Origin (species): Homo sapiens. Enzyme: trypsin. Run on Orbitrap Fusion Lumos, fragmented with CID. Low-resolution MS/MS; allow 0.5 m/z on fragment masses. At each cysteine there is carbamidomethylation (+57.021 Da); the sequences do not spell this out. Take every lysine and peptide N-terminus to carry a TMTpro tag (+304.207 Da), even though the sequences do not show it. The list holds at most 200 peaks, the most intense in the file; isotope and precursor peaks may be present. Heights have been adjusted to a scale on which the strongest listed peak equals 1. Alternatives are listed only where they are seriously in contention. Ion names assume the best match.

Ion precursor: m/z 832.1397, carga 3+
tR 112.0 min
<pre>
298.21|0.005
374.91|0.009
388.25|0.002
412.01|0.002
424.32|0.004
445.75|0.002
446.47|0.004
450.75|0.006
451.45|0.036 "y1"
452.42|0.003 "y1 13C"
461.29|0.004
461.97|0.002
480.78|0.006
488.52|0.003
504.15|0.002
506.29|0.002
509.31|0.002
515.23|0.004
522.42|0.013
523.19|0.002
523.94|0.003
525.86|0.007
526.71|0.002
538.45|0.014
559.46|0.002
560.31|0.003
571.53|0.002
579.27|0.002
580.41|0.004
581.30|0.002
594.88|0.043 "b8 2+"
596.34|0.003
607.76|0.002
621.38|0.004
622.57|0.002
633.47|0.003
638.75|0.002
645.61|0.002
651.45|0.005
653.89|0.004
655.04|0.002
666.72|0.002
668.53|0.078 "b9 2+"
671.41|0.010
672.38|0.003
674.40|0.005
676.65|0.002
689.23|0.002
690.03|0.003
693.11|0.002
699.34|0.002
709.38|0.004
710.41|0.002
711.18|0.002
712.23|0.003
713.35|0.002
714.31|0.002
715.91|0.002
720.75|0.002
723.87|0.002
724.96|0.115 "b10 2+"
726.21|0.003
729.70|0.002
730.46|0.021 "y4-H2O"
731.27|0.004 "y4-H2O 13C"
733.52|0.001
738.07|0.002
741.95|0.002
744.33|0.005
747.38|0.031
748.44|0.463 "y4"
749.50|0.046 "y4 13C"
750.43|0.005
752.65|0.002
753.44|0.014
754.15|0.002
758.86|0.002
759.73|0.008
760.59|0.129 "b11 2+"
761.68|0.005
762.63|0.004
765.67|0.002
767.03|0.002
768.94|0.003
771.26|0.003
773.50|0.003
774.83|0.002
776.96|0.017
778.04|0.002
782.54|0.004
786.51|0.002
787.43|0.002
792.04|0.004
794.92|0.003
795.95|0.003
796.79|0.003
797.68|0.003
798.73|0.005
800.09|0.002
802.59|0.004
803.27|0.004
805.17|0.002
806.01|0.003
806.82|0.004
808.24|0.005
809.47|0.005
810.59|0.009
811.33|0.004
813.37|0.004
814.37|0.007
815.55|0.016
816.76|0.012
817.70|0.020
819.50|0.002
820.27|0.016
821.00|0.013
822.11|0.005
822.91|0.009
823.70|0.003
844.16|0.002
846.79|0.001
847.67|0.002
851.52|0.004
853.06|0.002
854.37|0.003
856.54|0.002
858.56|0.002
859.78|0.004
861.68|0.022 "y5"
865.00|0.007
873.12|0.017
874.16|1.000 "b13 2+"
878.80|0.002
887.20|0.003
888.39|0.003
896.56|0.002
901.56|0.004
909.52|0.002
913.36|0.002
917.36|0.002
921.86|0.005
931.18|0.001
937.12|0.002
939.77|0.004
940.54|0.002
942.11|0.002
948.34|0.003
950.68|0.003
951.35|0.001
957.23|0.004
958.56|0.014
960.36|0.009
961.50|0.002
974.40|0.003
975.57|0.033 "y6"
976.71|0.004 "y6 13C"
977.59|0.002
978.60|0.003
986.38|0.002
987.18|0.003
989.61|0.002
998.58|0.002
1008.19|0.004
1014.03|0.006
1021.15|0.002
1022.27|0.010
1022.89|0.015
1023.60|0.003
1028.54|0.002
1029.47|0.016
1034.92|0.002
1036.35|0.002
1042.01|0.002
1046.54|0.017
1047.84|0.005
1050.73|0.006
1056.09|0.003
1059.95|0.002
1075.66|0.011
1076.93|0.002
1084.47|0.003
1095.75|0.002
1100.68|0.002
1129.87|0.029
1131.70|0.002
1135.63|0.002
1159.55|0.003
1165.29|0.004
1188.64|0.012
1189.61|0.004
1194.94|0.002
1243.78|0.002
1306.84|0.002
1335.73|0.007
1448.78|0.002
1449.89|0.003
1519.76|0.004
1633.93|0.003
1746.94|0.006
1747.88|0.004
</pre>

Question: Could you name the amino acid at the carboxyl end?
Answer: It is lysine (K).

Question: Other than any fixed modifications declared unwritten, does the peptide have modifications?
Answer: No.

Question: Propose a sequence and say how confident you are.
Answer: {"DDIQALDIFLANLPEAK": "confident"}

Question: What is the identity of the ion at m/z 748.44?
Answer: The ion y4 accounts for m/z 748.44: the last 4 residues (PEAK), charge 1+.

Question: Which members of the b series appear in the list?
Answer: b8, b9, b10, b11 and b13.

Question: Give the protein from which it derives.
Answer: E3 ubiquitin-protein ligase RNF213 (RNF213, Q63HN8), residues 2991 to 3007.